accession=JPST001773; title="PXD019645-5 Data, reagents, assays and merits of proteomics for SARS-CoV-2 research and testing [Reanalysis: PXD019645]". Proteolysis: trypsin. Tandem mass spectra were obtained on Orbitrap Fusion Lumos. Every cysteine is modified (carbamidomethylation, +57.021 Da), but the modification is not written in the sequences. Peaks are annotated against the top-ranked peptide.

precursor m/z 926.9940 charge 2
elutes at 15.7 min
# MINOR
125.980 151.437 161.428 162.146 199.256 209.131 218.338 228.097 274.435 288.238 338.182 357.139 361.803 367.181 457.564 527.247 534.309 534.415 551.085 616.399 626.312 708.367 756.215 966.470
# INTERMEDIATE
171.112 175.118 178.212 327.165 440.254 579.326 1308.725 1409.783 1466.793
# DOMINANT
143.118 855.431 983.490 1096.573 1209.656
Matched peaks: 143.118 = a2 | 171.112 = b2 | 175.118 = y1 | 338.182 = y2 | 527.247 = b6-H2O | 579.326 = y4 | 626.312 = b7-H2O | 708.367 = y5 | 855.431 = y6 | 966.470 = y7-NH3 | 983.490 = y7 | 1096.573 = y8 | 1209.656 = y9 | 1308.725 = y10 | 1409.783 = y11 | 1466.793 = y12
Assignment: GLESGTVLIQFEQLYR (99%)
Mods: none
Formula: C84H133N21O26
Calculated mass: 1851.9731 Da
Share of listed intensity explained: 75%
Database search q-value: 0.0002
Precursor neutral mass: 1851.973 Da
Residues whose order the peaks leave open: G1-L2, E3-S4, Q13-L14